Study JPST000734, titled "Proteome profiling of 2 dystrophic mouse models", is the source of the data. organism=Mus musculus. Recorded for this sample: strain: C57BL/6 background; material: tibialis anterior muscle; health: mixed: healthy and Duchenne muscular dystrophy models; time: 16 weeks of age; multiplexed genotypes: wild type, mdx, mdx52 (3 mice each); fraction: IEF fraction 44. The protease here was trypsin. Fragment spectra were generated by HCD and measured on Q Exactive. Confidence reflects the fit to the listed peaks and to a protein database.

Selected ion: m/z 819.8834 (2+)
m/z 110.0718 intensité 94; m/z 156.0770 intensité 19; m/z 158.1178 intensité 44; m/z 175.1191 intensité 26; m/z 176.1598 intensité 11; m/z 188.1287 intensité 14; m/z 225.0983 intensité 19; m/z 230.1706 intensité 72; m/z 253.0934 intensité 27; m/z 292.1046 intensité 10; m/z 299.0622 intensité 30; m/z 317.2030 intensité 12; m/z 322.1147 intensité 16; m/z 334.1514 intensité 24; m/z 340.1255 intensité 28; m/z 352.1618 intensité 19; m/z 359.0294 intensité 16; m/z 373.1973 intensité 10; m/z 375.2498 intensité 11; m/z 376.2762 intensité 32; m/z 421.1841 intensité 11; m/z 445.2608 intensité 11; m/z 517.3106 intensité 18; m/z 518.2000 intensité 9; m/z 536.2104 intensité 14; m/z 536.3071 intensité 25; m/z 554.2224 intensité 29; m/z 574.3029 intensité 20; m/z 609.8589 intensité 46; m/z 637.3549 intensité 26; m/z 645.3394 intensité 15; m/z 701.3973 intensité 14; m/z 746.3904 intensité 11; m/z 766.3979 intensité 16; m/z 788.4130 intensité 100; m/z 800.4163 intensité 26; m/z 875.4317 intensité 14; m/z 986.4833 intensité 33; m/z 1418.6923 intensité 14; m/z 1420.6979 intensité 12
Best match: VDHSDVGEYTC(cam)K(tmt)
Reliability: 99%
Other possibilities: none
Modifications: carbamidomethylation on C11 and a TMT 6/10/11-plex tag on K12; Elemental formula: C66[13C]4H108N17[15N]O25S; Share of listed intensity explained: 45%; Bond coverage: 7 of 11; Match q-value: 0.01; Protein: Titin (Ttn, A2ASS6); Protein positions: 7970-7981; Species: Mus musculus; Residues whose order the peaks leave open: V1-H3, S4-D5, G7-E8
Ions assigned:
* 110.0718 = imm. H
* 230.1706 = intact tag
* 322.1147 = internal DHS-H2O
* 334.1514 = b3-H2O
* 340.1255 = internal DHS
* 352.1618 = b3
* 376.2762 = y1
* 421.1841 = b4-H2O
* 536.2104 = b5-H2O
* 536.3071 = y2
* 554.2224 = b5
* 637.3549 = y3
* 800.4163 = y4
* 986.4833 = y6